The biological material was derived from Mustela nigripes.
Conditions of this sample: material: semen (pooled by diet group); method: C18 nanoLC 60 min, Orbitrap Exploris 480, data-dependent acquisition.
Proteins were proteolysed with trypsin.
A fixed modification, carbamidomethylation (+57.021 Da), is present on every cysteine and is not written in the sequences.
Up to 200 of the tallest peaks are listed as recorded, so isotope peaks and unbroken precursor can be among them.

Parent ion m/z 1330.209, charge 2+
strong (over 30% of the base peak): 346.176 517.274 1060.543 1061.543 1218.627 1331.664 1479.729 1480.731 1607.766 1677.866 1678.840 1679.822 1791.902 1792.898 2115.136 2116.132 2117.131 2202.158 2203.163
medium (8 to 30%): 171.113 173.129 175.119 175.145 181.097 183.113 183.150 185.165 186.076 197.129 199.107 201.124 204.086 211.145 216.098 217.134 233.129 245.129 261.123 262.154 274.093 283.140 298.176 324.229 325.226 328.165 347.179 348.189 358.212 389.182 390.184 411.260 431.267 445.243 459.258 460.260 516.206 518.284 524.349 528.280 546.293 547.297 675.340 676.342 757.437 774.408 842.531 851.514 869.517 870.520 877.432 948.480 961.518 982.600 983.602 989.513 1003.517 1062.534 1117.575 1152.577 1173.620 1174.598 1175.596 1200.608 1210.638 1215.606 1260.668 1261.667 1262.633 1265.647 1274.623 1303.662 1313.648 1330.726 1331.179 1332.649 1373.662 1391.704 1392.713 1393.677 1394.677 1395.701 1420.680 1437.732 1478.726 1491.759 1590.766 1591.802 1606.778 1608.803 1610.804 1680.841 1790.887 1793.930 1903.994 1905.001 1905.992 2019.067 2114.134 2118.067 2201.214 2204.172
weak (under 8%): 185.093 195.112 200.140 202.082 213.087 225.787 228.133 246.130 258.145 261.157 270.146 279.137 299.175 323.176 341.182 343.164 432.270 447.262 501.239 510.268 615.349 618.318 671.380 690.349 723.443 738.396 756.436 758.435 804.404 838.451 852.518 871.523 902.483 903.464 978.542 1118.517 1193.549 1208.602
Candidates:
* TPFISPLLIAQSMSIGTQVGTPTSGR	confident
PTMs: none
Formula: C117H195N31O37S
Calculated mass: 2658.4051 Da
Share of listed intensity explained: 35%
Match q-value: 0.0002
Stretches of unproven order: T1-P2, P6-L7, P22-G25
Annotation: y1 +R at 175.119 | y5 at 517.274 | y6 +T at 618.318 | y7 +G at 675.340 | y8 +V at 774.408 | y9 +Q at 902.483 | y10 +T at 1003.517 | y11 +G at 1060.543 | y12 +I at 1173.620 | y13 +S at 1260.668 | y14 +M at 1391.704 | y15 +S at 1478.726 | y16 +Q at 1606.778 | y18 +IA at 1790.887 | y19 +L at 1903.994 | y21 +PL at 2114.134 | b2 +TP at 199.107 | b3 +F at 346.176 | b4 +I at 459.258 | b5 +S at 546.293 | b7 +PL at 756.436 | b8 +L at 869.517 | b9 +I at 982.600 | y14-H2O at 1373.662 | b2-H2O at 181.097 | b3-H2O at 328.165 | b5-H2O at 528.280 | b8-H2O at 851.514 | a2 at 171.113 | a4 at 431.267 | int. SIG at 258.145 | int. ISP at 298.176 | int. PLL at 324.229 | int. PTSG at 343.164 | int. FIS at 348.189 | int. PFI at 358.212 | int. MSIG at 389.182 | int. ISPL at 411.260 | int. PFIS at 445.243 | b3 isotope at 347.179 | int. MSIG isotope at 390.184 | a4 isotope at 432.270 | b4 isotope at 460.260 | b5 isotope at 547.297 | y7 isotope at 676.342 | b8-H2O isotope at 852.518 | b9 isotope at 983.602 | y11 isotope at 1061.543 | y13 isotope at 1261.667 | y14 isotope at 1392.713 | y15 isotope at 1479.729 | y15 2nd isotope at 1480.731 | y19 isotope at 1905.001 | y19 2nd isotope at 1905.992